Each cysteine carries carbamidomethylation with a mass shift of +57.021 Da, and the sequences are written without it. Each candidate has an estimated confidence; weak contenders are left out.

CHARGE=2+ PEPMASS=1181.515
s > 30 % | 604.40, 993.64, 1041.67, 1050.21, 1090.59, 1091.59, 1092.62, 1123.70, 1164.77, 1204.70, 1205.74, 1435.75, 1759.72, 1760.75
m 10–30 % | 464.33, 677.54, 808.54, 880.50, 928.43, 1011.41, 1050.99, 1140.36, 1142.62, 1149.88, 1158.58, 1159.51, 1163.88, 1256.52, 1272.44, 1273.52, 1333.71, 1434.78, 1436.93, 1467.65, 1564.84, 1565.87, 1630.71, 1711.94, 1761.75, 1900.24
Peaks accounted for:
464.33  y4
677.54  y6
808.54  y7
928.43  b7
993.64  y9
1011.41  b8-18
1090.59  y10
1091.59  y10 13C
1140.36  b9-18
1158.58  b9
1159.51  b9 13C
1204.70  y11
1205.74  y11 13C
1272.44  b10
1273.52  b10 13C
1333.71  y12
1434.78  y13
Assignment: EMDFEFETENPNAMNVFIGK (prob. 90%)
Calculated monoisotopic mass: 2361.0293 Da
Cleavages seen: 8 of 19
Precursor neutral mass: 2361.015 Da
Order not fixed by the main ion series: E1-E7, N12-A13, N15-V16, F17-K20

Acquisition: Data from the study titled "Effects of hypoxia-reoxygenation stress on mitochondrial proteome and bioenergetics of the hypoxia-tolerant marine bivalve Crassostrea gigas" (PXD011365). Material from Magallana gigas was analysed. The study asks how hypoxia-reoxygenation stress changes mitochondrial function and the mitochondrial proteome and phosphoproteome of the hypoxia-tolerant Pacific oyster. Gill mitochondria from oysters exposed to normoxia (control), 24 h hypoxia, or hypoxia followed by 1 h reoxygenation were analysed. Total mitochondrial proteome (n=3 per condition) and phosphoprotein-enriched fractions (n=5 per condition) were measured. Conditions of this sample: material: gill mitochondria; extract: phosphoprotein-enriched mitochondrial proteins. The proteins underwent trypsin digestion. Fragment masses are of low resolution, good to about 0.5 m/z.